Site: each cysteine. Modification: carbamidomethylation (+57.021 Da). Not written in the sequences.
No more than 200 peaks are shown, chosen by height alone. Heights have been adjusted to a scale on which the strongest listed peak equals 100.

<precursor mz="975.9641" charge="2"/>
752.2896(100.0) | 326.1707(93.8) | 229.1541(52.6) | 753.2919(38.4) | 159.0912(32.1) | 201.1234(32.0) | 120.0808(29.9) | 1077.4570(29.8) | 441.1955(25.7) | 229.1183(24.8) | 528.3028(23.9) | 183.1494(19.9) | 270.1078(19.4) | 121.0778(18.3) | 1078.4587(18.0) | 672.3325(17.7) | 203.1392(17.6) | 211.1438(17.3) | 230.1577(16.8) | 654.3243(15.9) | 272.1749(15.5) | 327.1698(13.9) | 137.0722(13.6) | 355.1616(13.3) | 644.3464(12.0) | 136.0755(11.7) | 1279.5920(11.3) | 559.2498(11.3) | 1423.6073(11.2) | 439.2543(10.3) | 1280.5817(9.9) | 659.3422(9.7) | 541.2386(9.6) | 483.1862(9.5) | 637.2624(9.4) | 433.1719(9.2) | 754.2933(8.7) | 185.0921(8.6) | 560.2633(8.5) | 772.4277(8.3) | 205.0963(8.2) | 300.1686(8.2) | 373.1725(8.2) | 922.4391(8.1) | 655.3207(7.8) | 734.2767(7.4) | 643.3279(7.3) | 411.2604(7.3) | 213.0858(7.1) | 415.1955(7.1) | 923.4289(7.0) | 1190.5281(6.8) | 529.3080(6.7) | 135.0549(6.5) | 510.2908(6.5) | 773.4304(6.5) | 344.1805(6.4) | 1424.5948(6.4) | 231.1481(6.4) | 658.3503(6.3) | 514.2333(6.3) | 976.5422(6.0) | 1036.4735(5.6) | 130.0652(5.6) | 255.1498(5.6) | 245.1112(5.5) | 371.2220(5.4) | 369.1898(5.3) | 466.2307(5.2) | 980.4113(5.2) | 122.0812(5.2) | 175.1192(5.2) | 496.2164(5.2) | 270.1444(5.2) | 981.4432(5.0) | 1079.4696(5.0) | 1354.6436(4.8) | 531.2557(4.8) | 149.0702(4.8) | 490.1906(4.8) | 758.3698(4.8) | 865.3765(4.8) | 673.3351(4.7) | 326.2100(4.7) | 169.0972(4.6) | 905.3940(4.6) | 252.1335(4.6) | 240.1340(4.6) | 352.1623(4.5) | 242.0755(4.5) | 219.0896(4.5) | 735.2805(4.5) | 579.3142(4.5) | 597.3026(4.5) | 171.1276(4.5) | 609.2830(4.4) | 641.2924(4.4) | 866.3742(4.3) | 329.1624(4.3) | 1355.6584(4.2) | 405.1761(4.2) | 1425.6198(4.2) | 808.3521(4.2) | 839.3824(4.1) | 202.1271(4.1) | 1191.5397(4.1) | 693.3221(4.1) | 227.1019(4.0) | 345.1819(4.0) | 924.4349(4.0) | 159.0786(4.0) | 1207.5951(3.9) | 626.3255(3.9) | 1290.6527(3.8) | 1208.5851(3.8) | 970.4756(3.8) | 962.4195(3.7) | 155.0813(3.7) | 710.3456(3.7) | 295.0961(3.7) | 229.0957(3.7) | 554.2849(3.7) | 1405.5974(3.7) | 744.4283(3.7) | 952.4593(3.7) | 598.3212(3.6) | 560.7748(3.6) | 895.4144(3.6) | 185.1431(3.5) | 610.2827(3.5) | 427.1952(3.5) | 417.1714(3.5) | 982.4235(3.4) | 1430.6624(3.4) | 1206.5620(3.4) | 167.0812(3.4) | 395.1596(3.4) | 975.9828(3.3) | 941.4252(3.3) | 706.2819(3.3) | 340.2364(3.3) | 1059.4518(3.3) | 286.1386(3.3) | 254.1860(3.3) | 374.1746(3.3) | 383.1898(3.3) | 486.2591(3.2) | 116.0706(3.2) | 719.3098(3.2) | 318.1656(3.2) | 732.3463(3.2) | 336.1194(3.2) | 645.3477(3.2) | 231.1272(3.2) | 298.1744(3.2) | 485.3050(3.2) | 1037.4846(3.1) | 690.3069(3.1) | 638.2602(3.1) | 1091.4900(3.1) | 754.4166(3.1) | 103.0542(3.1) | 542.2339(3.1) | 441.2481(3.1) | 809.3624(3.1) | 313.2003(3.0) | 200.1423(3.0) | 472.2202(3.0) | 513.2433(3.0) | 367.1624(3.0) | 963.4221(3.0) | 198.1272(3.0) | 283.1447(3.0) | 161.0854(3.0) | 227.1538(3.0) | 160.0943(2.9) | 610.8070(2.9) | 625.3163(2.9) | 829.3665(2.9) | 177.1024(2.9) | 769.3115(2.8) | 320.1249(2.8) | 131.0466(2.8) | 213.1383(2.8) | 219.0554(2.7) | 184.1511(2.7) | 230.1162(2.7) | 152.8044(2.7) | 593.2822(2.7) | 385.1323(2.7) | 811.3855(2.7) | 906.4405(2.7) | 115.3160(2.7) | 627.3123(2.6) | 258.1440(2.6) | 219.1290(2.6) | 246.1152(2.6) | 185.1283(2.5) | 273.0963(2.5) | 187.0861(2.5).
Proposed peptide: WLDGSLPGDYGFDPLDLA
Est. probability: 0.90
Modified residues: none; Explained intensity: 33%; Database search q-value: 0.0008; Cleavage: one end was not made by the enzyme
Fragment ions: int. DPL (326.1707) | imm W (159.0912) | imm F (120.0808) | int. DPLD (441.1955) | y5 (528.3028) | int. PGD (270.1078) | b6 (672.3325) | y2 (203.1392) | b6-H2O (654.3243) | a2 (272.1749) | imm Y (136.0755) | y12 (1279.5920) | b5 (559.2498) | b13 (1423.6073) | int. PLDL (439.2543) | b5-H2O (541.2386) | int. DYGF (483.1862) | int. PGDYGF (637.2624) | int. PGDY (433.1719) | b2 (300.1686) | int. LDGS (373.1725) | y6 (643.3279) | b3 (415.1955) | b9-H2O (923.4289) | y5 isotope (529.3080) | y5-H2O (510.2908) | a5 (531.2557) | int. PGDYG (490.1906) | b6 isotope (673.3351) | int. GSL-H2O (240.1340) | b9-H2O isotope (924.4349) | b13-H2O (1405.5974) | b9 (941.4252) | int. LDG (286.1386) | int. LDGS isotope (374.1746) | int. LPGD (383.1898) | y3 (318.1656) | int. GDY (336.1194) | int. SLP (298.1744) | int. PGDYGF isotope (638.2602) | b4 (472.2202) | imm W isotope (160.0943) | y6-H2O (625.3163) | int. GFD (320.1249) | int. GSL (258.1440) | y2-H2O (185.1283)

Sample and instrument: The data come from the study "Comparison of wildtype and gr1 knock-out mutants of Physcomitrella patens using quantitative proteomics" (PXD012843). Species: Physcomitrium patens. Experimental condition: material: protonema; treatment: high light; time: 1 h; mixed genotypes: wild type background (plastid roGFP2 sensor line) and gr1 knockout. Cleaved with trypsin. Tandem mass spectra were obtained on Q Exactive by means of HCD fragmentation.